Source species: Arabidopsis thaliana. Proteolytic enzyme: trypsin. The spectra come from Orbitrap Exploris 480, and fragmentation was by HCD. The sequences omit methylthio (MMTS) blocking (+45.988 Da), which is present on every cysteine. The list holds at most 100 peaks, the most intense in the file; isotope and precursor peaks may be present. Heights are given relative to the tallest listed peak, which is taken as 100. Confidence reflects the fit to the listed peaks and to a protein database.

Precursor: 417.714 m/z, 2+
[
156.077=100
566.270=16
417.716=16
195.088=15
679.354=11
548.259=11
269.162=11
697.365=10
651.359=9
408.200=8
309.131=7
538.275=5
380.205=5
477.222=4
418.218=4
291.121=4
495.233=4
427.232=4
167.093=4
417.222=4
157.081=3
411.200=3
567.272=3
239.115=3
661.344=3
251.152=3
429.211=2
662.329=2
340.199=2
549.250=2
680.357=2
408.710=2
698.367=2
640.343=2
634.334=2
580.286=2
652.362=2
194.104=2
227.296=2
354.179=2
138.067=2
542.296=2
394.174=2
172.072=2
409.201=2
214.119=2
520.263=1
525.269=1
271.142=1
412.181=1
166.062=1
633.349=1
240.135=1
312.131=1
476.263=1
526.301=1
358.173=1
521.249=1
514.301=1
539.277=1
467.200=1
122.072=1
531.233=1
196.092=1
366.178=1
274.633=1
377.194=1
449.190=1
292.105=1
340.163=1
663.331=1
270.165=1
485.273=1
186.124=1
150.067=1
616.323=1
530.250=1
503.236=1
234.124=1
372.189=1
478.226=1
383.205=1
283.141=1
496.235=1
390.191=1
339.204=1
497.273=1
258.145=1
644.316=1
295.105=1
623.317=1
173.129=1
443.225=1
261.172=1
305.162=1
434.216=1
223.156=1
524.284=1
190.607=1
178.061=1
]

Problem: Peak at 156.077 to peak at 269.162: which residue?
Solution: The match is leucine or isoleucine (L/I): gap 113.085, residue mass 113.084.

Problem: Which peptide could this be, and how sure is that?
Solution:
  HGNVSALH 0.99

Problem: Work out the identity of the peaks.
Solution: 156.077: y1; 269.162: y2; 340.199: y3; 427.232: y4; 214.119: y4^2; 526.301: y5; 640.343: y6; 697.365: y7; 195.088: b2; 309.131: b3; 408.200: b4; 495.233: b5; 566.270: b6; 679.354: b7; 138.067: y1-H2O; 251.152: y2-H2O; 623.317: y6-NH3; 291.121: b3-H2O; 292.105: b3-NH3; 390.191: b4-H2O; 477.222: b5-H2O; 239.115: b5-H2O^2; 548.259: b6-H2O; 274.633: b6-H2O^2; 661.344: b7-H2O; 662.329: b7-NH3; 167.093: a2; 380.205: a4; 538.275: a6; 651.359: a7; 408.710: precursor-H2O^2; 417.716: precursor^2; 172.072: internal GN; 240.135: internal VSA-H2O; 258.145: internal VSA; 271.142: internal GNV; 358.173: internal GNVS; 372.189: internal NVSA; 157.081: y1 isotope; 196.092: b2 isotope; 270.165: y2 isotope; 409.201: b4 isotope; 418.218: precursor^2 isotope; 478.226: b5-H2O isotope; 496.235: b5 isotope; 539.277: a6 isotope; 567.272: b6 isotope; 652.362: a7 isotope; 663.331: b7-NH3 isotope; 680.357: b7 isotope; 698.367: y7 isotope

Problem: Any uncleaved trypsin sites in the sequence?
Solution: It has none.

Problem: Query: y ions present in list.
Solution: y1, y2, y3, y4, y5, y6 and y7.

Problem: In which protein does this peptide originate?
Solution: Acetyl-CoA carboxylase 1 (ACC1, Q38970), residues 281 to 288; it is shared, with other genes numbering 3.

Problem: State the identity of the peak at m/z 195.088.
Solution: Ion: b2. m/z: 195.088. Corresponds to the first 2 residues (HG), charge 1+.